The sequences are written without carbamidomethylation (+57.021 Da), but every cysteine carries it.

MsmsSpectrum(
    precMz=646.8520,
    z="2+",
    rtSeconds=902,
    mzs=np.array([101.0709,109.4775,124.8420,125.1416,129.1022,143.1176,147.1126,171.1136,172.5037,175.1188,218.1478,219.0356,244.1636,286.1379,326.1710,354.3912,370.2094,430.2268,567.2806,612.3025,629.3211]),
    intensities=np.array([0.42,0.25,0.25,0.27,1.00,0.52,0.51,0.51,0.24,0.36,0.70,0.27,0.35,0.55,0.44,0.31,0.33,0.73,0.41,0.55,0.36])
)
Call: VAQAIKDHPDAK [0.99]
Formula: C56H93N17O18
Share of listed intensity explained: 55%
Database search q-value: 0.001
Taxon: Streptococcus pneumoniae
Measured neutral mass: 1291.689 Da
Explained peaks: {"101.0709": "immonium Q", "129.1022": "y1-H2O", "143.1176": "a2", "147.1126": "y1", "171.1136": "b2", "218.1478": "y2", "370.2094": "b4", "430.2268": "y4", "567.2806": "y5"}

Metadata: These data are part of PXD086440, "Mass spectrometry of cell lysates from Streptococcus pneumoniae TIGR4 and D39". The study covers Streptococcus pneumoniae TIGR4 and Streptococcus pneumoniae D39. Conditions of this sample: strain: D39; genotype: wild type; material: cell lysate; extract: size-exclusion fractions 4-5, >10 kDa, SDS-PAGE band. The sample was digested using trypsin. What were the spectra measured on? Q Exactive HF.